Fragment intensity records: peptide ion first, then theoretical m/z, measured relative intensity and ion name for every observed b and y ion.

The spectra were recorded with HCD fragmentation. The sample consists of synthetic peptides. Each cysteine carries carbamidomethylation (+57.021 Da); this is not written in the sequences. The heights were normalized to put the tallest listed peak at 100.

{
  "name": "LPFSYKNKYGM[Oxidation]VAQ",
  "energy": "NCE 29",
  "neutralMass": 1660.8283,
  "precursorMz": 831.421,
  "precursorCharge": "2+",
  "Mz": [147.076, 211.144, 218.114, 317.182, 358.213, 445.245, 464.217, 521.239, 527.771, 571.306, 599.816, 608.308, 609.303, 652.819, 673.334, 684.302, 722.868, 736.403, 758.387, 774.879, 812.397, 850.446, 926.440, 978.541, 1054.535, 1141.604, 1198.625, 1217.598, 1304.630, 1345.661, 1444.729, 1451.699, 1515.766, 1548.752],
  "ab": [42, 64, 41, 11, 29, 26, 2, 7, 3, 2, 2, 13, 5, 21, 25, 10, 54, 24, 78, 100, 13, 9, 29, 13, 26, 15, 6, 18, 24, 8, 4, 27, 5, 4],
  "label": ["y1", "b2", "y2", "y3", "b3", "b4", "y4", "y5", "y9²⁺", "b9²⁺", "b10²⁺", "b5", "y10²⁺", "y11²⁺", "b11²⁺", "y6", "b12²⁺", "b6", "b13²⁺", "y13²⁺", "y7", "b7", "y8", "b8", "y9", "b9", "b10", "y10", "y11", "b11", "b12", "y12", "b13", "y13"]
}

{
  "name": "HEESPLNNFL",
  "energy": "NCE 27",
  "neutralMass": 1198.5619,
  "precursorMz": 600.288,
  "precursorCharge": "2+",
  "Mz": [132.102, 267.109, 279.170, 290.622, 347.164, 393.213, 396.151, 404.185, 461.207, 483.183, 507.256, 534.741, 580.236, 693.320, 717.393, 807.363, 921.406, 1068.474],
  "ab": [5, 9, 23, 19, 7, 2, 6, 9, 45, 29, 2, 36, 5, 57, 3, 52, 100, 8],
  "label": ["y1", "b2", "y2", "b5²⁺", "b6²⁺", "y3", "b3", "b7²⁺", "b8²⁺", "b4", "y4", "b9²⁺", "b5", "b6", "y6", "b7", "b8", "b9"]
}

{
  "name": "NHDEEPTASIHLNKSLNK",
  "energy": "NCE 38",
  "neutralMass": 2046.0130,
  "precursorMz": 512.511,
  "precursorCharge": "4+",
  "Mz": [147.113, 197.127, 252.109, 261.156, 367.136, 374.240, 461.272, 474.940, 477.280, 496.179, 533.822, 577.338, 589.367, 599.311, 612.857, 625.221, 663.380, 703.410, 816.494, 953.553],
  "ab": [89, 13, 86, 43, 52, 5, 29, 8, 46, 89, 6, 19, 8, 5, 30, 100, 16, 38, 33, 29],
  "label": ["y1", "y5³⁺", "b2", "y2", "b3", "y3", "y4", "y13³⁺", "y8²⁺", "b4", "y9²⁺", "y10²⁺", "y5", "y16³⁺", "y11²⁺", "b5", "y12²⁺", "y6", "y7", "y8"]
}

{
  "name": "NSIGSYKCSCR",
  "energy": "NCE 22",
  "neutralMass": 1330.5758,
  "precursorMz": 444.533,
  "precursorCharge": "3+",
  "Mz": [202.082, 291.610, 315.166, 355.657, 422.182, 437.189, 480.705, 509.216, 565.758, 582.212, 609.274],
  "ab": [12, 1, 5, 2, 2, 5, 7, 100, 59, 5, 24],
  "label": ["b2", "y4²⁺", "b3", "y5²⁺", "y3", "y6²⁺", "y7²⁺", "y8²⁺", "y9²⁺", "y4", "y10²⁺"]
}

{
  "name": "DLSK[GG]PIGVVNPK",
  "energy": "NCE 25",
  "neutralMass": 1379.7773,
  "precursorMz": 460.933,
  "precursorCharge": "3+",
  "Mz": [147.113, 229.118, 244.166, 278.676, 279.648, 307.187, 316.150, 328.174, 358.208, 412.255, 457.277, 533.324, 556.345, 558.288, 576.840, 613.367, 655.341, 726.451, 768.425, 823.504, 924.515],
  "ab": [1, 26, 16, 3, 1, 1, 4, 2, 9, 23, 29, 10, 10, 6, 37, 100, 4, 11, 2, 83, 1],
  "label": ["y1", "b2", "y2", "y5²⁺", "b4²⁺", "y6²⁺", "b3", "b5²⁺", "y3", "y8²⁺", "y4", "y9²⁺", "y5", "b4", "y10²⁺", "y6", "b5", "y7", "b6", "y8", "b8"]
}

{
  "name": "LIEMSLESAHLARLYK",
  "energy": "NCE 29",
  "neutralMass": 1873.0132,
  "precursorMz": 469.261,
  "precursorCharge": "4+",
  "Mz": [147.113, 227.175, 310.176, 356.218, 434.251, 450.774, 463.261, 486.293, 506.941, 529.809, 556.276, 594.330, 650.398, 650.872, 694.388, 759.909, 763.482, 816.417, 824.430, 900.541, 971.578, 1058.611, 1187.653],
  "ab": [18, 24, 4, 7, 5, 19, 14, 9, 3, 46, 3, 80, 10, 32, 100, 29, 10, 3, 15, 5, 2, 2, 2],
  "label": ["y1", "b2", "y2", "b3", "y11³⁺", "y7²⁺", "y12³⁺", "y8²⁺", "y13³⁺", "y9²⁺", "b10²⁺", "y10²⁺", "y5", "y11²⁺", "y12²⁺", "y13²⁺", "y6", "b7", "y14²⁺", "y7", "y8", "y9", "y10"]
}

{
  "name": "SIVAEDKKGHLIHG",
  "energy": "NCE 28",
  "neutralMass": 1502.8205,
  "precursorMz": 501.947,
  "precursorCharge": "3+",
  "Mz": [201.123, 213.098, 300.192, 326.182, 439.266, 445.272, 502.785, 567.307, 576.325, 602.825, 633.347, 652.359, 761.442],
  "ab": [25, 14, 4, 2, 1, 5, 6, 8, 1, 39, 3, 100, 2],
  "label": ["b2", "y2", "b3", "y3", "y4", "y8²⁺", "y9²⁺", "y10²⁺", "y5", "y11²⁺", "y6", "y12²⁺", "y7"]
}

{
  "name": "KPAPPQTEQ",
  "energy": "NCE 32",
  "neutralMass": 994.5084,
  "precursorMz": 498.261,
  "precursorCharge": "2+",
  "Mz": [147.076, 226.155, 297.192, 602.278, 619.356, 699.331, 720.404, 849.446],
  "ab": [100, 34, 40, 23, 58, 61, 32, 50],
  "label": ["y1", "b2", "b3", "y5", "b6", "y6", "b7", "b8"]
}

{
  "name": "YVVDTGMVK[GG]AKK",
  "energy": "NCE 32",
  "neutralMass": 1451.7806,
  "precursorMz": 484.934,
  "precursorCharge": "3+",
  "Mz": [147.113, 263.139, 275.208, 344.229, 346.245, 409.749, 438.260, 488.784, 546.297, 588.383, 595.832, 645.366, 687.451, 818.492, 875.513, 976.561, 1091.588],
  "ab": [30, 36, 12, 3, 18, 7, 22, 78, 57, 38, 100, 16, 45, 20, 46, 39, 43],
  "label": ["y1", "b2", "y2", "y5²⁺", "y3", "y6²⁺", "y7²⁺", "y8²⁺", "y9²⁺", "y4", "y10²⁺", "y11²⁺", "y5", "y6", "y7", "y8", "y9"]
}

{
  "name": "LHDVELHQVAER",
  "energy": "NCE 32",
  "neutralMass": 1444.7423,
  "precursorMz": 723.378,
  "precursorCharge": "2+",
  "Mz": [175.119, 251.150, 304.162, 366.177, 375.199, 465.246, 474.267, 540.793, 594.288, 598.307, 602.326, 666.836, 707.372, 739.385, 844.431, 852.469, 981.511, 1080.580, 1195.607],
  "ab": [14, 76, 4, 51, 12, 9, 9, 6, 23, 21, 20, 78, 9, 49, 6, 35, 46, 44, 100],
  "label": ["y1", "b2", "y2", "b3", "y3", "b4", "y4", "y9²⁺", "b5", "y10²⁺", "y5", "y11²⁺", "b6", "y6", "b7", "y7", "y8", "y9", "y10"]
}

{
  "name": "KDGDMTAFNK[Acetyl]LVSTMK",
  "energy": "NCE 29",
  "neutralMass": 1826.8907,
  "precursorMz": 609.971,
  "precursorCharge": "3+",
  "Mz": [147.113, 278.153, 379.201, 424.749, 466.233, 547.218, 565.301, 575.763, 648.266, 678.385, 719.303, 848.491, 866.371, 962.534, 980.414, 1109.602, 1150.520],
  "ab": [27, 8, 19, 7, 84, 10, 100, 55, 18, 86, 58, 26, 10, 34, 7, 8, 8],
  "label": ["y1", "y2", "y3", "y7²⁺", "y4", "b5", "y5", "b10²⁺", "b6", "y6", "b7", "y7", "b8", "y8", "b9", "y9", "b10"]
}